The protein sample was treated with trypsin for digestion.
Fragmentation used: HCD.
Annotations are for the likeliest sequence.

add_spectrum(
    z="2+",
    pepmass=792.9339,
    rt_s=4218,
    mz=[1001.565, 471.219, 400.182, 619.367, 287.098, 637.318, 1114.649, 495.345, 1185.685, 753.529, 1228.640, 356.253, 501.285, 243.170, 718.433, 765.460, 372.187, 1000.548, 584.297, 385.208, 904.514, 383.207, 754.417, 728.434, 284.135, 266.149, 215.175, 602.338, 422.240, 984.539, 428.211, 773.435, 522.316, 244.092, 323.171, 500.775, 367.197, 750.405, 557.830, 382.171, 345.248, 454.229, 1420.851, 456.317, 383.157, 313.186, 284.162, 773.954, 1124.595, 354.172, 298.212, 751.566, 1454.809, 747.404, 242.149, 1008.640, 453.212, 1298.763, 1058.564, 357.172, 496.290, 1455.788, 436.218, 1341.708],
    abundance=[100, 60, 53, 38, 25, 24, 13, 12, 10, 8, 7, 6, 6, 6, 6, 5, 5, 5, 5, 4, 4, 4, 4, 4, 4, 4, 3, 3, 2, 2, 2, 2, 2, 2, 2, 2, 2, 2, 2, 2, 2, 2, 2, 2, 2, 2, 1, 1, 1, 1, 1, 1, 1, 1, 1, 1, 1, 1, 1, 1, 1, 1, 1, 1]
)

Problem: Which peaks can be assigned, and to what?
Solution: int QL at 242.15, b2 at 287.10, int LAL at 298.21, int QLA at 313.19, a3 at 372.19, b3-H2O at 382.17, b3-NH3 at 383.16, int PWV at 383.21, b3 at 400.18, b4-H2O at 453.21, b4 at 471.22, int LPWV at 496.29, y8++ at 501.29, y4 at 522.32, y9++ at 557.83, b5 at 584.30, y5-NH3 at 602.34, y5 at 619.37, y6 at 718.43, y7 at 904.51, y8-NH3 at 984.54, y8 at 1001.57, y9 at 1114.65, y10 at 1185.69, y11 at 1298.76

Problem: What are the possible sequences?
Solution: [+43.0058]-DQLALPWVPPHLR, confident, 99%